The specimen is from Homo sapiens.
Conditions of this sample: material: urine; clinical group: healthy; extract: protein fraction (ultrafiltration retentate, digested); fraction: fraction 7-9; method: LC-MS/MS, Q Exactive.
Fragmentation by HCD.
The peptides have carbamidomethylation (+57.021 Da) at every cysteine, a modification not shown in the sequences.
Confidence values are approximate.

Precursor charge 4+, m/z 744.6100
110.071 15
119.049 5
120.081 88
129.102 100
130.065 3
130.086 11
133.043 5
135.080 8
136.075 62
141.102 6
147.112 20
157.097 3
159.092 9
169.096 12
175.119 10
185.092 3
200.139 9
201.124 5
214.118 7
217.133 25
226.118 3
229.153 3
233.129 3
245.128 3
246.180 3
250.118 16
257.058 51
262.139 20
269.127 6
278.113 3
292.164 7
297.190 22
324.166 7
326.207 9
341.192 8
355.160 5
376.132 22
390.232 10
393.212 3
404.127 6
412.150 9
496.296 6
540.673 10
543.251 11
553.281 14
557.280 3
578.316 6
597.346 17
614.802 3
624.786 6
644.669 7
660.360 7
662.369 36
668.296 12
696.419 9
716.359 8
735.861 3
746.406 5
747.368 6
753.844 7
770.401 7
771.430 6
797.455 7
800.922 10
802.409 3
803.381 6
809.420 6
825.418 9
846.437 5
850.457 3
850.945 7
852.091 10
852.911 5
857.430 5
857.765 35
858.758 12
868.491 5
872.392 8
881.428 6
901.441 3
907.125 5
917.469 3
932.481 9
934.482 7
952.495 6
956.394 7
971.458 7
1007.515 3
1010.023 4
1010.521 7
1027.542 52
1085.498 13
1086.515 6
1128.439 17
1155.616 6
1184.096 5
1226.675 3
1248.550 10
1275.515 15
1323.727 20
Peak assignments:
120.081  imm F
129.102  y(1)-H2O
130.086  y(1)-NH3
133.043  a(1)
136.075  imm Y
147.112  y(1)
262.139  y(2)
297.190  int(PAK)
341.192  int(PSR)
390.232  y(3)
578.316  y(9)^2+
662.369  y(11)^2+
668.296  int(PSRPDN[+0.9840])
716.359  y(5)
800.922  y(13)^2+
825.418  y(21)^3+
850.457  y(14)^2+
857.765  y(22)^3+
952.495  y(16)^2+
1010.023  y(17)^2+
1010.521  y(8)-NH3
1027.542  y(8)
1226.675  y(10)
1323.727  y(11)
Assignment: CPFPSRPDN[+0.9840]GFVNYPAKPTLYYKDK - 90%
Modified residues: deamidation on N9
Chemical formula: C138H199N33O39S
Mass error: -7.2 ppm
Share of listed intensity explained: 48%
Cleavages seen: 14 of 24
Taxon: Homo sapiens
Precursor neutral mass: 2974.411 Da
Residues whose order the peaks leave open: C1-F3, S5-D8, G10-F11, N13-Y14, P18-L20